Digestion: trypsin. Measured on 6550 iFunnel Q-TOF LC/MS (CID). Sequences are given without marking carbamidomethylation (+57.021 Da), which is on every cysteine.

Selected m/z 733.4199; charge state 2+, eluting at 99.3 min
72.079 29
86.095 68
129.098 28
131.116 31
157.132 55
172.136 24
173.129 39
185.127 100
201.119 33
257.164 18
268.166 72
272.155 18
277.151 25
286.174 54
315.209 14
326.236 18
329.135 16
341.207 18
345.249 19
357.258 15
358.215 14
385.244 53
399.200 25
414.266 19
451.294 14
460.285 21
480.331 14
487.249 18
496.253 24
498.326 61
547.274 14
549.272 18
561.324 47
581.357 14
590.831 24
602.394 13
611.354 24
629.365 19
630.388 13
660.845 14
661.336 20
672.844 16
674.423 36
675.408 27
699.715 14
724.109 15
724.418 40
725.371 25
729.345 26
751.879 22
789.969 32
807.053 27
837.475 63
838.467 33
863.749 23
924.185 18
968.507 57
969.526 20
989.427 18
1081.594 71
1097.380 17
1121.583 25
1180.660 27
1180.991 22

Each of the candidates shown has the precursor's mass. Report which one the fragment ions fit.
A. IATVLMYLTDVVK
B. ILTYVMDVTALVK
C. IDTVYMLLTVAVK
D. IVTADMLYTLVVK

Choice A (IATVLMYLTDVVK).

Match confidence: 0.99
Assignments: b2+ 185.127; b3-H2O+ 268.166; y9+ 1081.594; immonium L/I 86.095; y7+ 837.475; b5+ 498.326; y8+ 968.507; a2+ 157.132; b3+ 286.174; b4+ 385.244; y5+ 561.324; p-H2O++ 724.418; immonium V 72.079; y10+ 1180.660; b10+ 1121.583; b6-H2O+ 611.354; y10++ 590.831; y3+ 345.249; b6+ 629.365